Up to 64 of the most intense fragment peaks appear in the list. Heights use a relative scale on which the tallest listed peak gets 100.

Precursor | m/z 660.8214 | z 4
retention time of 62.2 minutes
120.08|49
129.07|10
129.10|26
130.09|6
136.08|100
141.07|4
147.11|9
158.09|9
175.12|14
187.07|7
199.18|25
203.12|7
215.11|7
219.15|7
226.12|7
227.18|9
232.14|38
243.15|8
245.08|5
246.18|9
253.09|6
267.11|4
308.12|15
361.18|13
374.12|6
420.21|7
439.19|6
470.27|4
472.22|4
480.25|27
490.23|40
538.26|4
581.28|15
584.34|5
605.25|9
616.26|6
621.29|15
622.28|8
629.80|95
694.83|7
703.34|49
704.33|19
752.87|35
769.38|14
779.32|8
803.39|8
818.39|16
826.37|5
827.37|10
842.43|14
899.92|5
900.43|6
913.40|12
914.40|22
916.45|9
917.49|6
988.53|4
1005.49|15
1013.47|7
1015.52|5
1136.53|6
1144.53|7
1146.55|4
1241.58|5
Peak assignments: 175.12 y1, 232.14 y2, 361.18 y3, 490.23 y4, 605.25 y5, 803.39 y7, 480.25 y8(2+), 581.28 y10(2+), 629.80 y11(2+), 420.21 y11(3+), 703.34 y12(2+), 752.87 y13(2+), 818.39 y14(2+), 899.92 y15(2+), 227.18 b2, 584.34 b5, 842.43 b7, 1005.49 b8, 1136.53 b9, 158.09 y1-NH3, 215.11 y2-NH3, 472.22 y4-H2O, 1144.53 y10-NH3, 1241.58 y11-NH3, 621.29 y11-NH3(2+), 694.83 y12-NH3(2+), 199.18 a2, 187.07 int(EG), 243.15 int(NK), 245.08 int(DE), 374.12 int(DEE), 470.27 int(DRVV), 120.08 imm. F, 136.08 imm. Y, 900.43 y15(2+) isotope
Best match: LINKDEEYMVFPSDRVVDEEGR
Probability: 0.99
Elemental formula: C114H178N30O40S
Explained intensity: 72%
Backbone bonds with an ion: 15 of 21
Protein's organism: Treponema denticola
Order taken from the database: N3-D5, S13-D14

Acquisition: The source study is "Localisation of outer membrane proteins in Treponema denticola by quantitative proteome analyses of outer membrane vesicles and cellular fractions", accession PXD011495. The sample was sourced from Treponema denticola ATCC 35405. Sample conditions: strain: ATCC 35405. The proteins had been digested by trypsin. Measurements were performed with Q Exactive as the instrument.